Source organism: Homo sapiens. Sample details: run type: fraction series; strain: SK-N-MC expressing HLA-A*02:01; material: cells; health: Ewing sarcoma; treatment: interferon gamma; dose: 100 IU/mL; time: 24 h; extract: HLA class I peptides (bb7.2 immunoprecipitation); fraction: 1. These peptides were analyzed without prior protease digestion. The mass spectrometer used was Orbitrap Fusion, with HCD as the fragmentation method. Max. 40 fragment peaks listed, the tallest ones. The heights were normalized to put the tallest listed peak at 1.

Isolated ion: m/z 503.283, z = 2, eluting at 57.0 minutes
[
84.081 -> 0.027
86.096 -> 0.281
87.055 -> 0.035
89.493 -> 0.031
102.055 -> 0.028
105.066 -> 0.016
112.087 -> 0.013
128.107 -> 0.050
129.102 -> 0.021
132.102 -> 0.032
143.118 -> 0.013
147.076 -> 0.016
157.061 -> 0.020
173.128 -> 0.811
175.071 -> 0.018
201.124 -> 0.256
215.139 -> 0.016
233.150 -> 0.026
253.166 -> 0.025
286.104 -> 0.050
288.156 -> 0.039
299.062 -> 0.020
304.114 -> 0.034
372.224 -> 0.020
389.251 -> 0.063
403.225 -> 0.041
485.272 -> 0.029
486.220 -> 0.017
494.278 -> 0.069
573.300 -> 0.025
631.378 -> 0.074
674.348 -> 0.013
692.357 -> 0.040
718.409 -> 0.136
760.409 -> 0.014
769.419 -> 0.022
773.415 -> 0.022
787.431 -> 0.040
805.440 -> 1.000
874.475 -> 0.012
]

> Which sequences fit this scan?
SISSEIRTL
Estimated probability: 0.99

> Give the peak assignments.
132.102,y1
233.150,y2
389.251,y3
631.378,y5
718.409,y6
805.440,y7
403.225,y7++
201.124,b2
288.156,b3
773.415,b7
215.139,y2-H2O
372.224,y3-NH3
787.431,y7-H2O
486.220,b5-H2O
173.128,a2
494.278,p-H2O++
147.076,internal SS-CO
157.061,internal SS-H2O
175.071,internal SS
286.104,internal SSE-H2O
304.114,internal SSE
86.096,Imm-L/I
102.055,Imm-E
112.087,Imm-R-NH3

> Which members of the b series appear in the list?
b2, b3 and b7.